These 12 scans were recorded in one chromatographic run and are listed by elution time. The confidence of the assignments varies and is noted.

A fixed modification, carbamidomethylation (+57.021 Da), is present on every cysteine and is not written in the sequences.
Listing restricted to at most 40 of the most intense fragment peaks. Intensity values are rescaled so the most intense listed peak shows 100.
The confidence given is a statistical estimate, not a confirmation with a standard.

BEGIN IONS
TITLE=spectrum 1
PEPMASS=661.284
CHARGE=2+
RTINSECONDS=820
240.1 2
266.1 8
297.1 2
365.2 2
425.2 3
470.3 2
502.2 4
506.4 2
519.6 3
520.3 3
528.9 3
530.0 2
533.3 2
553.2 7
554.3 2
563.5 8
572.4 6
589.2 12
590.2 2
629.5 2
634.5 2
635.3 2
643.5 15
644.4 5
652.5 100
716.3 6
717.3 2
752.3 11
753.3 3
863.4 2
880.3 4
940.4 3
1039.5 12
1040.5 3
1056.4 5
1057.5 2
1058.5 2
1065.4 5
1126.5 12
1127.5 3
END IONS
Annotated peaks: 266.1 = y_2 | 365.2 = y_3 | 502.2 = y_4 | 589.2 = y_5 | 752.3 = y_6 | 880.3 = y_7 | 1065.4 = y_9 | 1056.4 = b_9 | 863.4 = y_7-NH3 | 240.1 = b_2-NH3 | 297.1 = b_3-NH3 | 425.2 = b_4-NH3 | 553.2 = b_5-NH3 | 716.3 = b_6-NH3 | 940.4 = b_8-NH3 | 1039.5 = b_9-NH3 | 1126.5 = b_10-NH3 | 652.5 = precursor-H2O 2+ | 554.3 = b_5-NH3 13C | 590.2 = y_5 13C | 717.3 = b_6-NH3 13C | 753.3 = y_6 13C | 1040.5 = b_9-NH3 13C | 1057.5 = b_9 13C | 1127.5 = b_10-NH3 13C
Proposed sequence: QQGQQYSHVSC
Confidence in the match: 0.99
Elemental formula: C53H80N18O20S
Backbone bonds with an ion: 7 of 10
Cleavage: one end was not made by the enzyme
Order taken from the database: G3-Q4, S10-C11

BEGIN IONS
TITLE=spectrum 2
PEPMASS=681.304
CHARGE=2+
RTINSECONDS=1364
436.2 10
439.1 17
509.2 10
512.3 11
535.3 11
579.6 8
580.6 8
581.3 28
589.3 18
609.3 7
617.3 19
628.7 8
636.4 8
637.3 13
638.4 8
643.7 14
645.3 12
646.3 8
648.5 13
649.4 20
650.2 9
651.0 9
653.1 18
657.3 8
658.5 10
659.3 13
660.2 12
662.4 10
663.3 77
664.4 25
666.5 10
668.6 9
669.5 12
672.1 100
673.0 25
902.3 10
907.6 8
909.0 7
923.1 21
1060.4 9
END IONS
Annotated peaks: 512.3 = y_4 | 902.3 = y_7 | 1060.4 = y_9 | 581.3 = y_10 2+ | 589.3 = b_6-H2O | 672.1 = precursor-H2O 2+
Proposed sequence: SITSAM[Oxidation]NELQHD
Confidence in the match: 0.60

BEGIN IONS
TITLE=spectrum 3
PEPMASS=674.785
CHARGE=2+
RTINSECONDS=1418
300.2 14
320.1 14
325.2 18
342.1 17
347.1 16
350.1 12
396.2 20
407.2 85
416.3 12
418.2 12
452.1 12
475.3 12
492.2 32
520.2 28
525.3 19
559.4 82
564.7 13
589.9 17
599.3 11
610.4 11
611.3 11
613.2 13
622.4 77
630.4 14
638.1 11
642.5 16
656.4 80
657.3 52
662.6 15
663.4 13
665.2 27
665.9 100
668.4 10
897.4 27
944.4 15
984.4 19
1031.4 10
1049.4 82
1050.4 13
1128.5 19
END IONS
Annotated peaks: 452.1 = y_5 | 599.3 = y_6 | 1049.4 = y_10 | 525.3 = y_10 2+ | 589.9 = y_11 2+ | 300.2 = b_3 | 897.4 = b_8 | 984.4 = b_9 | 1128.5 = b_11 | 564.7 = b_11 2+ | 622.4 = b_12 2+ | 347.1 = y_4-H2O | 1031.4 = y_10-H2O | 665.9 = precursor-H2O 2+ | 1050.4 = y_10 13C
Proposed sequence: GLEPEHSFSGSDS
Confidence in the match: 0.99
Elemental formula: C56H81N15O24
Backbone bonds with an ion: 7 of 12
Cleavage: one end was not made by the enzyme
Order taken from the database: G1-L2, P4-S7, G10-S11

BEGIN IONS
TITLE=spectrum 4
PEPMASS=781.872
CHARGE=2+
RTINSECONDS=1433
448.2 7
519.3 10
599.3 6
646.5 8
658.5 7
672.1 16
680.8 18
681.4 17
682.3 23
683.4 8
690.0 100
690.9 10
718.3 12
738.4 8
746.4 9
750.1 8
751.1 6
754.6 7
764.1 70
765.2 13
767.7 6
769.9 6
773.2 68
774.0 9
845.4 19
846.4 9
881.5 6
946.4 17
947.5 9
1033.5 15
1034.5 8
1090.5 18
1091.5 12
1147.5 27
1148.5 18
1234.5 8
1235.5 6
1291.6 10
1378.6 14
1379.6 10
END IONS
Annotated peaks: 448.2 = y_4 | 519.3 = y_5 | 682.3 = y_6 | 845.4 = y_7 | 946.4 = y_8 | 1033.5 = y_9 | 1090.5 = y_10 | 1147.5 = y_11 | 1234.5 = y_12 | 1291.6 = y_13 | 646.5 = y_13 2+ | 1378.6 = y_14 | 690.0 = y_14 2+ | 746.4 = y_15 2+ | 718.3 = b_9 | 881.5 = b_10 | 680.8 = y_14-H2O 2+ | 599.3 = b_8-H2O | 773.2 = precursor-H2O 2+ | 683.4 = y_6 13C | 846.4 = y_7 13C | 947.5 = y_8 13C | 1034.5 = y_9 13C | 1091.5 = y_10 13C | 1148.5 = y_11 13C | 1235.5 = y_12 13C | 1379.6 = y_14 13C
Proposed sequence: AISGSGGSTYYADSVK
Confidence in the match: 0.99
Elemental formula: C67H103N17O26
Backbone bonds with an ion: 12 of 15
Cleavage: one end was not made by the enzyme
Order taken from the database: D13-K16

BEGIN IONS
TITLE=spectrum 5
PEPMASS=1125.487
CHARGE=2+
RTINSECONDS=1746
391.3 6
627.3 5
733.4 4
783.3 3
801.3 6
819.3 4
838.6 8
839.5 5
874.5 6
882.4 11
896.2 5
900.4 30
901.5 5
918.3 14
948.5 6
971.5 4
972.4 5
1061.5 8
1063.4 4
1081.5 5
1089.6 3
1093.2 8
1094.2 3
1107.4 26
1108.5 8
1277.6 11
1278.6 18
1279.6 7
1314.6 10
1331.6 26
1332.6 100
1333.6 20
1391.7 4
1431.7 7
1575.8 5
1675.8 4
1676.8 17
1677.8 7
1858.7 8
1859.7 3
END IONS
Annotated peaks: 733.4 = y_7 | 948.5 = y_9 | 1063.4 = y_10 | 1332.6 = y_13 | 1431.7 = y_14 | 1575.8 = y_16 | 819.3 = b_8 | 918.3 = b_9 | 1314.6 = y_13-H2O | 801.3 = b_8-H2O | 900.4 = b_9-H2O | 1858.7 = b_19-NH3 | 901.5 = b_9-H2O 13C | 1333.6 = y_13 13C | 1859.7 = b_19-NH3 13C
Proposed sequence: DEDVSEGSVPN[Deamidated]GDSQSGVDSLR
Confidence in the match: 0.85
Elemental formula: C88H140N26O43
Backbone bonds with an ion: 6 of 21
Order taken from the database: D1-E6, G7-S8, P10-G12, S14-Q15, S16-R22

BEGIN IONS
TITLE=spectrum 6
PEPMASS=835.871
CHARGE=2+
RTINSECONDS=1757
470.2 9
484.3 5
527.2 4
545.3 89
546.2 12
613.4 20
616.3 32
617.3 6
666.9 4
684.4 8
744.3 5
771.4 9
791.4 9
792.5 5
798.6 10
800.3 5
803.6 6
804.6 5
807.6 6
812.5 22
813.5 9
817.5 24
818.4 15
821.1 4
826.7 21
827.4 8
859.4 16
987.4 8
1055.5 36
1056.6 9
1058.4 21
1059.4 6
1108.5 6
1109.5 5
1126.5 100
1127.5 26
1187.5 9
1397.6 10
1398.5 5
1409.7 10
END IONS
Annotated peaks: 545.3 = y_6 | 616.3 = y_7 | 744.3 = y_8 | 859.4 = y_9 | 987.4 = y_10 | 1058.4 = y_11 | 1187.5 = y_12 | 1397.6 = y_14 | 484.3 = b_5 | 613.4 = b_6 | 684.4 = b_7 | 812.5 = b_8 | 1055.5 = b_10 | 1126.5 = b_11 | 1409.7 = b_14 | 527.2 = y_6-H2O | 1108.5 = b_11-H2O | 826.7 = precursor-H2O 2+ | 546.2 = y_6 13C | 617.3 = y_7 13C | 813.5 = b_8 13C | 1056.6 = b_10 13C | 1059.4 = y_11 13C | 1127.5 = b_11 13C | 1398.5 = y_14 13C
Proposed sequence: MAAPLEAQDQAPGEGEG
Confidence in the match: 0.99
Elemental formula: C68H107N19O28S
Backbone bonds with an ion: 9 of 16
Cleavage: one end was not made by the enzyme
Order taken from the database: M1-A3, P4-L5, P12-E14, G15-G17

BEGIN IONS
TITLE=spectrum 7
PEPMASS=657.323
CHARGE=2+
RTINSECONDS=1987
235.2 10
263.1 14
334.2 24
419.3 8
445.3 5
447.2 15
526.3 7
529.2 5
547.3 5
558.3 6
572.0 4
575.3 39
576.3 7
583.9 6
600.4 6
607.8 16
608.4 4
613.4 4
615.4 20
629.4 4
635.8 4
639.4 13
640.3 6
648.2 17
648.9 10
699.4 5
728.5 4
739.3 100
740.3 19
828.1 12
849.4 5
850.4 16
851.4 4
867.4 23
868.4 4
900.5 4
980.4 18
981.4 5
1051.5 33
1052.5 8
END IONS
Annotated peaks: 529.2 = y_4 | 739.3 = y_6 | 867.4 = y_7 | 980.4 = y_8 | 1051.5 = y_9 | 526.3 = y_9 2+ | 607.8 = y_10 2+ | 263.1 = b_2 | 334.2 = b_3 | 447.2 = b_4 | 575.3 = b_5 | 900.5 = b_8 | 849.4 = y_7-H2O | 850.4 = y_7-NH3 | 558.3 = b_5-NH3 | 235.2 = a_2 | 419.3 = a_4 | 547.3 = a_5 | 648.2 = precursor-H2O 2+ | 576.3 = b_5 13C | 740.3 = y_6 13C | 851.4 = y_7-NH3 13C | 868.4 = y_7 13C | 981.4 = y_8 13C | 1052.5 = y_9 13C
Proposed sequence: VYALQPLDHEE
Confidence in the match: 0.99
Elemental formula: C59H88N14O20
Backbone bonds with an ion: 7 of 10
Cleavage: one end was not made by the enzyme
Order taken from the database: P6-L7, H9-E11

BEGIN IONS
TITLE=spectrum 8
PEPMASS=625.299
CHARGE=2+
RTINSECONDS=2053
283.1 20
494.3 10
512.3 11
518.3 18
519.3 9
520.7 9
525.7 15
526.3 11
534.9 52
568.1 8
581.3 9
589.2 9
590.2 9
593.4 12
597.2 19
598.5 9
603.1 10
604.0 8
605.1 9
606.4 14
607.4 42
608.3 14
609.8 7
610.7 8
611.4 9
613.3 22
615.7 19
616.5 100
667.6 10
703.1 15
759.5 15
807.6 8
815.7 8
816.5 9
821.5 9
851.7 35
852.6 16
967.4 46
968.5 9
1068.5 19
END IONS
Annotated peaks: 283.1 = y_2 | 821.5 = y_6 | 518.3 = y_8 2+ | 568.1 = y_9 2+ | 589.2 = b_5 | 967.4 = b_8 | 1068.5 = b_9 | 534.9 = b_9 2+ | 616.5 = precursor-H2O 2+ | 968.5 = b_8 13C
Proposed sequence: DVTLCHQLTY
Confidence in the match: 0.95
Elemental formula: C54H84N14O18S
Backbone bonds with an ion: 6 of 9
Cleavage: one end was not made by the enzyme
Order taken from the database: T3-L4, H6-L8

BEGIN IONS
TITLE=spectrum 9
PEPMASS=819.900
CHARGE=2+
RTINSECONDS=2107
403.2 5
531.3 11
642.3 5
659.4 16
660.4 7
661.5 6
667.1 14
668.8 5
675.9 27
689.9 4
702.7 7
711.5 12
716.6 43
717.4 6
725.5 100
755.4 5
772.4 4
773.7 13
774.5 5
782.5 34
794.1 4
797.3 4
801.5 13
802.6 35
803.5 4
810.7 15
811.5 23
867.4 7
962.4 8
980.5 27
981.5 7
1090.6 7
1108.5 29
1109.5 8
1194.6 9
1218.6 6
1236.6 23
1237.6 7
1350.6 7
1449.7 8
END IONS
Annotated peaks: 403.2 = y_4 | 531.3 = y_5 | 659.4 = y_6 | 772.4 = y_7 | 1194.6 = y_11 | 689.9 = y_13 2+ | 867.4 = b_8 | 980.5 = b_9 | 1108.5 = b_10 | 1236.6 = b_11 | 1350.6 = b_12 | 675.9 = b_12 2+ | 1449.7 = b_13 | 725.5 = b_13 2+ | 782.5 = b_14 2+ | 642.3 = y_6-NH3 | 962.4 = b_9-H2O | 1090.6 = b_10-H2O | 1218.6 = b_11-H2O | 810.7 = precursor-H2O 2+ | 660.4 = y_6 13C | 981.5 = b_9 13C | 1109.5 = b_10 13C | 1237.6 = b_11 13C
Proposed sequence: EMAIGDHILQQNVNG
Confidence in the match: 0.99
Elemental formula: C68H111N21O24S
Backbone bonds with an ion: 9 of 14
Cleavage: one end was not made by the enzyme
Order taken from the database: E1-M2, A3-I4, G5-I8

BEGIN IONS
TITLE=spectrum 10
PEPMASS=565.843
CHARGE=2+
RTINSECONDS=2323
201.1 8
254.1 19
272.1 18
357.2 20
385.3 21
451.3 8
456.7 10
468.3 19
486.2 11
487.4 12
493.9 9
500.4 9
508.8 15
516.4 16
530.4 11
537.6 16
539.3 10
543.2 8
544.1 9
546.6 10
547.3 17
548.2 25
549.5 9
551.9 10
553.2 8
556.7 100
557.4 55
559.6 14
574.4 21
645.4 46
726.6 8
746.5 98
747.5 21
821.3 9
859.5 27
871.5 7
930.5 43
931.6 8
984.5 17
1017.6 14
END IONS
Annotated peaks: 487.4 = y_4 | 574.4 = y_5 | 645.4 = y_6 | 746.5 = y_7 | 859.5 = y_8 | 930.5 = y_9 | 1017.6 = y_10 | 201.1 = b_2 | 272.1 = b_3 | 385.3 = b_4 | 486.2 = b_5 | 871.5 = b_9 | 984.5 = b_10 | 500.4 = y_10-H2O 2+ | 254.1 = b_3-H2O | 468.3 = b_5-H2O | 539.3 = b_6-H2O | 357.2 = a_4 | 556.7 = precursor-H2O 2+ | 747.5 = y_7 13C | 931.6 = y_9 13C
Proposed sequence: ISALTASNLLK
Confidence in the match: 0.99
Elemental formula: C50H91N13O16
Backbone bonds with an ion: 9 of 10
Cleavage: one end was not made by the enzyme
Order taken from the database: N8-L9

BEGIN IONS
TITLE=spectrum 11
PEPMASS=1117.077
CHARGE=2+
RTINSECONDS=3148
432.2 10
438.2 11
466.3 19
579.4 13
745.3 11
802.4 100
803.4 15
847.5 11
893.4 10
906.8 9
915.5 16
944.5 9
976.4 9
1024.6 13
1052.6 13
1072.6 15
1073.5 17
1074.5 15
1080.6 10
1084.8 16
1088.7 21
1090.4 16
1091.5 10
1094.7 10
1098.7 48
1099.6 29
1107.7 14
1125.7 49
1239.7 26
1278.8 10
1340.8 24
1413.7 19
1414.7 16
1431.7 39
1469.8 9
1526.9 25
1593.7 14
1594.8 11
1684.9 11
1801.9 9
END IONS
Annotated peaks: 432.2 = y_3 | 745.3 = y_6 | 802.4 = y_7 | 915.5 = y_8 | 1125.7 = y_10 | 1239.7 = y_11 | 1340.8 = y_12 | 1469.8 = y_13 | 1526.9 = y_14 | 1684.9 = y_16 | 1073.5 = y_19 2+ | 893.4 = b_8 | 1431.7 = b_13 | 1801.9 = b_17 | 976.4 = b_9-H2O | 1090.4 = b_10-H2O | 1413.7 = b_13-H2O | 803.4 = y_7 13C
Proposed sequence: SFWQSAGETNPLIGSLIQER
Confidence in the match: 0.90
Elemental formula: C99H153N27O32
Backbone bonds with an ion: 11 of 19
Cleavage: one end was not made by the enzyme
Order taken from the database: F2-Q4, S5-A6, P11-L12, S15-I17, Q18-R20

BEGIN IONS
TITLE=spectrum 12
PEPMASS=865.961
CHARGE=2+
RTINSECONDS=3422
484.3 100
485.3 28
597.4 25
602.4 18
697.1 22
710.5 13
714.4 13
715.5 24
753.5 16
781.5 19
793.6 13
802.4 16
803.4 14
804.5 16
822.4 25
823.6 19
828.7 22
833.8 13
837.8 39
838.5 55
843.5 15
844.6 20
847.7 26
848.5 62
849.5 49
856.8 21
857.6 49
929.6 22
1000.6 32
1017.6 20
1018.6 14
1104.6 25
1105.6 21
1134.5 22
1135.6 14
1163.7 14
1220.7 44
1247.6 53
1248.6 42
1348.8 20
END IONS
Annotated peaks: 484.3 = y_4 | 597.4 = y_5 | 710.5 = y_6 | 857.6 = y_7 | 1017.6 = y_8 | 1104.6 = y_9 | 714.4 = b_7 | 1134.5 = b_10 | 1247.6 = b_11 | 856.8 = precursor-H2O 2+ | 485.3 = y_4 13C | 1018.6 = y_8 13C | 1105.6 = y_9 13C | 1135.6 = b_10 13C | 1248.6 = b_11 13C
Proposed sequence: PDTEALSCFLIPVLR
Confidence in the match: 0.90
Elemental formula: C78H127N19O23S
Backbone bonds with an ion: 6 of 14
Cleavage: one end was not made by the enzyme
Order taken from the database: P1-L6, P12-R15

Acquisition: Sample conditions: run type: standard; material: synthetic tryptic peptide pool. MS/MS on Orbitrap Fusion ETD, fragmentation by CID. The fragment scans are low resolution (about ±0.5 m/z). Source: synthetic peptides.